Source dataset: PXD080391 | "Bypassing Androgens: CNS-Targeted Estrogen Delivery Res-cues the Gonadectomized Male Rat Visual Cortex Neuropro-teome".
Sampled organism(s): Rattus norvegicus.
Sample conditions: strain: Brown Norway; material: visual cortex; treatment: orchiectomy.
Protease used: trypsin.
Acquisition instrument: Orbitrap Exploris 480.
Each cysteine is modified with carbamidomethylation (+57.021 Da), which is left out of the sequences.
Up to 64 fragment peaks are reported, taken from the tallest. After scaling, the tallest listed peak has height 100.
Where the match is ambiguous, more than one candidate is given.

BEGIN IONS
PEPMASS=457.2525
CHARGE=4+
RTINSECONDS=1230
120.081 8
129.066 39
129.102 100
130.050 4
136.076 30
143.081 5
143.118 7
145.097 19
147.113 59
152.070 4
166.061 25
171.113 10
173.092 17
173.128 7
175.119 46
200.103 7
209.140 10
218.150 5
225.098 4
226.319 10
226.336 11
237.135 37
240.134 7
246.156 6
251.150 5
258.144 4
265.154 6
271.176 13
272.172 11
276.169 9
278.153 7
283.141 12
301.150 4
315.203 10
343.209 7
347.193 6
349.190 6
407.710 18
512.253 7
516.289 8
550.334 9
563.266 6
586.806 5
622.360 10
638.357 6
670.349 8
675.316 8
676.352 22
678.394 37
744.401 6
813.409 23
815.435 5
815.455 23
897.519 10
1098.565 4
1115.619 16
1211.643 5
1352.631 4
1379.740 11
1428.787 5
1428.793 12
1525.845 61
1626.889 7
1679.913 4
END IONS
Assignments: 147.113 -> y1 +K, 218.150 -> y2 +A, 315.203 -> y3 +P, 1115.619 -> y11, 622.360 -> y12²⁺ +K, 1428.793 -> y14 +GQ, 1525.845 -> y15 +P, 1626.889 -> y16 +T, 129.066 -> b2 +GA, 200.103 -> b3 +A, 301.150 -> b4 +T, 129.102 -> y1-H2O, 283.141 -> b4-H2O
Candidate: GAATPGQKGTSNATRIPAK (firm, 99%)
Modified residues: none
Molecular formula: C76H132N26O26
Calculated monoisotopic mass: 1824.9806 Da
Intensity explained: 38%